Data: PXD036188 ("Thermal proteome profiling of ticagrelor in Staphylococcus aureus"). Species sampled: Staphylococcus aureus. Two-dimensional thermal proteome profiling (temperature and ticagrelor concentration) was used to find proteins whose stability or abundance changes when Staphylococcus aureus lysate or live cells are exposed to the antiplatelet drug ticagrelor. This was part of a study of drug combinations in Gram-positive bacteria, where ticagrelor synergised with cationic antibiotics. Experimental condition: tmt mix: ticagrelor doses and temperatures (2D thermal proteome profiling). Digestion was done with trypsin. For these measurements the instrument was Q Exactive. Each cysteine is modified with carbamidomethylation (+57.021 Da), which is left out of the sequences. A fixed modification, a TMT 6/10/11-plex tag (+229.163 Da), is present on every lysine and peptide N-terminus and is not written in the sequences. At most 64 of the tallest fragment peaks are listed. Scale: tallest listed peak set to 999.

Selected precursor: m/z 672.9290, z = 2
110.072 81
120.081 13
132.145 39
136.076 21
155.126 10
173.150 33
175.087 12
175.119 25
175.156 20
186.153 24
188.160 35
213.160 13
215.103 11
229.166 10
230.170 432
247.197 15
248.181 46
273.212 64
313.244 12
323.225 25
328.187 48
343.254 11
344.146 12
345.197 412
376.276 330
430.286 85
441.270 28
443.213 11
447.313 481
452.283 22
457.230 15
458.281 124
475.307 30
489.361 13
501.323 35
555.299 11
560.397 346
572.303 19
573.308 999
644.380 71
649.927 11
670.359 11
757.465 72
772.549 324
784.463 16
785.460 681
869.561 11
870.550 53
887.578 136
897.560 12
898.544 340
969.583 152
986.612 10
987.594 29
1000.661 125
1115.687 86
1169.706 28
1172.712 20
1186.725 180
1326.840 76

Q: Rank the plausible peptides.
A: DLDVLIAK
How sure: confident

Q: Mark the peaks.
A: {"376.276": "y1", "447.313": "y2", "560.397": "y3", "772.549": "y5", "887.578": "y6", "1000.661": "y7", "345.197": "b1", "458.281": "b2", "573.308": "b3", "785.460": "b5", "898.544": "b6", "969.583": "b7", "869.561": "y6-H2O", "870.550": "y6-NH3", "555.299": "b3-H2O", "430.286": "a2", "757.465": "a5", "213.160": "int(VL)", "215.103": "int(DV)", "328.187": "int(LDV)", "441.270": "int(LDVL)", "230.170": "whole tag"}

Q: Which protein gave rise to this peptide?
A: GTP 3',8-cyclase (moaA, Q931G4), residues 82 to 89.

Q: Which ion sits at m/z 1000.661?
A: The peak at m/z 1000.661 is assigned to y7, which represents the last 7 residues (LDVLIAK), charge 1+.

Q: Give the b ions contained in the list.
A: b1, b2, b3, b5, b6 and b7.

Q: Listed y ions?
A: y1, y2, y3, y5, y6 and y7.